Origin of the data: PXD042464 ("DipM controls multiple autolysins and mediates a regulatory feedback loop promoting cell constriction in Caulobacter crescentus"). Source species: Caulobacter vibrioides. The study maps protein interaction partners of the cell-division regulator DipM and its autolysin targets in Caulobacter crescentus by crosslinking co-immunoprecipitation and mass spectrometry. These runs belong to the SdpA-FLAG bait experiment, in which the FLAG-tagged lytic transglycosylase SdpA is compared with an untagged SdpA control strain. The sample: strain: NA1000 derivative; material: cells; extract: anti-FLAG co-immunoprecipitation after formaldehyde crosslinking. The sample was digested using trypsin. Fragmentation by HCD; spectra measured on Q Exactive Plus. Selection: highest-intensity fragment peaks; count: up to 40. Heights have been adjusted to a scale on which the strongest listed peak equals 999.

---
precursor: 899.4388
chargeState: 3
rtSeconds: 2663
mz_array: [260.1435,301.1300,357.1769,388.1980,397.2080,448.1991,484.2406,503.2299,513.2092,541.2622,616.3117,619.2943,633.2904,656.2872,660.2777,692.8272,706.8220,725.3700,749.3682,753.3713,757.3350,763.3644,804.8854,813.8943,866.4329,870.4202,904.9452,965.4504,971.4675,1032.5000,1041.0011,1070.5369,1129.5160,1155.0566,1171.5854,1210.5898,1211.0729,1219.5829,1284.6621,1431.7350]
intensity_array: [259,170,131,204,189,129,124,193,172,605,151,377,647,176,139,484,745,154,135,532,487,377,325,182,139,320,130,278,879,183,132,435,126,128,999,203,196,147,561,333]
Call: MKQDIHPDYHFITVTLTDGSSYK [confident, 99%]
Chemical formula: C121H182N30O38S; Theoretical neutral mass: 2695.2952 Da; Backbone bonds with an ion: 17 of 22; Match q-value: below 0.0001; Source protein: Large ribosomal subunit protein bL31 (rpmE, B8H4M5); Residues: 1-23; Organism: Caulobacter vibrioides; Order not fixed by the main ion series: M1-K2, P7-D8, Y9-H10, S21-K23
Fragment annotation:
| m/z | ion |
|---|---|
| 260.1435 | b2+ |
| 301.1300 | int YH |
| 357.1769 | int QDI |
| 388.1980 | b3+ |
| 397.2080 | y3+ |
| 448.1991 | int YHF |
| 484.2406 | y4+ |
| 503.2299 | b4+ |
| 513.2092 | int HPDY |
| 541.2622 | y5+ |
| 616.3117 | b5+ |
| 633.2904 | b10++ |
| 656.2872 | y6+ |
| 660.2777 | int PDYHF |
| 706.8220 | b11++ |
| 753.3713 | b6+ |
| 757.3350 | y7+ |
| 763.3644 | b12++ |
| 804.8854 | b13-H2O++ |
| 813.8943 | b13++ |
| 866.4329 | y15++ |
| 870.4202 | y8+ |
| 904.9452 | b15-H2O++ |
| 965.4504 | b8+ |
| 971.4675 | y9+ |
| 1041.0011 | y18++ |
| 1070.5369 | y10+ |
| 1155.0566 | y20++ |
| 1171.5854 | y11+ |
| 1284.6621 | y12+ |
| 1431.7350 | y13+ |